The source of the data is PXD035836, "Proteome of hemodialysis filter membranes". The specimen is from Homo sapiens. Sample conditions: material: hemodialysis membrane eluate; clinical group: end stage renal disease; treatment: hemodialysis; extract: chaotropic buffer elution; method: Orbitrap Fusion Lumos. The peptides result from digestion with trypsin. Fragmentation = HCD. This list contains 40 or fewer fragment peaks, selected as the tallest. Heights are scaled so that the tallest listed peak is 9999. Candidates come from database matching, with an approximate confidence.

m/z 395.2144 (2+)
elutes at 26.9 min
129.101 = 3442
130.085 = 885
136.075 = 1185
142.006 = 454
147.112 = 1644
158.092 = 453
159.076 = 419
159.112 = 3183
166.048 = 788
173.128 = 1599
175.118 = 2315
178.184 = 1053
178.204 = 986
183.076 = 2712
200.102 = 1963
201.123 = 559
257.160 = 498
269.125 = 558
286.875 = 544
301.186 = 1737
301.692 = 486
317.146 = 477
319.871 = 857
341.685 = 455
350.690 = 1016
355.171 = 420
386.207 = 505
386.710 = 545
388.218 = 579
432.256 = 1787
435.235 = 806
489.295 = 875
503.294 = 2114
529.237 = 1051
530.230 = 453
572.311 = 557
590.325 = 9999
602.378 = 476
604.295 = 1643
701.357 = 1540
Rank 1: AQSAGTVR 0.99
Modifications: none
Chemical formula: C31H56N12O12
Error: +0.2 ppm
Explained intensity: 54%
Bonds covered: 4 of 7
Protein match: Calpastatin (CAST, P20810)
Location: 262-269
Assigned peaks: y1-NH3 (158.092) | internal SA (159.076) | internal TV-CO (173.128) | y1 (175.118) | b2-NH3 (183.076) | b2 (200.102) | internal TV (201.123) | y2-NH3 (257.160) | b3-H2O (269.125) | internal SAGT (317.146) | y7-H2O++ (350.690) | parent-H2O++ (386.207) | y4 (432.256) | y5 (503.294) | y6-H2O (572.311) | y6 (590.325) | y7-NH3 (701.357)